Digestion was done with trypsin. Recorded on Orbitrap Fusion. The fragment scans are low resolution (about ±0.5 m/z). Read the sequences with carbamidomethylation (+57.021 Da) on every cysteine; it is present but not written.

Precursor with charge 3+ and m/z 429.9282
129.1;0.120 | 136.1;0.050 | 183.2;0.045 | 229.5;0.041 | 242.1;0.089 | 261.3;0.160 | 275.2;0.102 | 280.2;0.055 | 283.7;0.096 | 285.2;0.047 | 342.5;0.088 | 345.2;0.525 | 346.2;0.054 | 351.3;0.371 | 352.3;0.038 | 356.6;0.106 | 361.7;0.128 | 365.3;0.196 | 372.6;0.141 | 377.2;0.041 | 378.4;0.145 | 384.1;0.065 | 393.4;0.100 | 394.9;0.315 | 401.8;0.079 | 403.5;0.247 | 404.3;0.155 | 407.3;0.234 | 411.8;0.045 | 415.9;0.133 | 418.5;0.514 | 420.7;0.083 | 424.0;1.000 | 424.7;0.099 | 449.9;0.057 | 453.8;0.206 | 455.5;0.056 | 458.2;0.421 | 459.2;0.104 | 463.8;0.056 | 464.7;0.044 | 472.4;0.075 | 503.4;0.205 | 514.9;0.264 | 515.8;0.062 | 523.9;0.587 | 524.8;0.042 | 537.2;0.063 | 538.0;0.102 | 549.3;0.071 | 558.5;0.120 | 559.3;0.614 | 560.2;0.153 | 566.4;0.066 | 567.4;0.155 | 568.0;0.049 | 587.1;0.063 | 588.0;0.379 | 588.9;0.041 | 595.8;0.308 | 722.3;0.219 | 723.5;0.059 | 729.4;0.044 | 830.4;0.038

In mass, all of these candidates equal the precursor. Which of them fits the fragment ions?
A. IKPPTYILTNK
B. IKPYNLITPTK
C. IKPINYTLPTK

Candidate C.

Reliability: 99%
Peak identities:
129.1 y1-H2O
136.1 imm Y
242.1 b2
280.2 y5 2+
283.7 b5 2+
345.2 y3
361.7 y6 2+
365.3 b6 2+
415.9 b7 2+
418.5 y7 2+
424.0 precursor-H2O 3+
458.2 y4
459.2 y4 iso1
472.4 b8 2+
514.9 y9-H2O 2+
523.9 y9 2+
559.3 y5
560.2 y5 iso1
566.4 b5
588.0 y10 2+
722.3 y6
723.5 y6 iso1
729.4 b6
830.4 b7